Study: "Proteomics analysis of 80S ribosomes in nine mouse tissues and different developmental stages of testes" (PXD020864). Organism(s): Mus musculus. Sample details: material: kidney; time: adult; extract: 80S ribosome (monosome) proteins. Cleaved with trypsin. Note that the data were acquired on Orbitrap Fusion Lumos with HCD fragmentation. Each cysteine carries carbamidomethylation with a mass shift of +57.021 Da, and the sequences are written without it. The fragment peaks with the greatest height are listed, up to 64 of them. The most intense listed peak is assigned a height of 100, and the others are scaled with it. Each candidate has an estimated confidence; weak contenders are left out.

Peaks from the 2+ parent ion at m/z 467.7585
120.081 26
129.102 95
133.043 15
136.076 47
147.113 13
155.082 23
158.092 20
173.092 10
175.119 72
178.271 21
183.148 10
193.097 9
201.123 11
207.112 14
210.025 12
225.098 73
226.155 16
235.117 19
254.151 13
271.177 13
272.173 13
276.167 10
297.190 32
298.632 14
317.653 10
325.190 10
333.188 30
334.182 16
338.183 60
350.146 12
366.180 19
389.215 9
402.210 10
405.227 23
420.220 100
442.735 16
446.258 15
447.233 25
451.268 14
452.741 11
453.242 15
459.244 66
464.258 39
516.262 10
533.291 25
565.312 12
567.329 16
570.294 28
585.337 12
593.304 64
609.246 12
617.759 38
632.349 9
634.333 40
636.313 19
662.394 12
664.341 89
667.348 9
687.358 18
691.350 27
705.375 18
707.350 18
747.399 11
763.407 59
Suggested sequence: KVNFGDVR (strong, 95%)
Mods: none; Calculated monoisotopic mass: 933.5032 Da; Bond coverage: 4 of 7; Taxon: Mus musculus; Measured neutral mass: 933.502 Da; Residues the ladder does not order: K1-V2, F4-G5, D6-V7
Marked peaks:
175.119  y1
459.244  prec-NH3++
593.304  y5
120.081  immonium F
158.092  y1-NH3
707.350  y6
325.190  b3-NH3
389.215  y3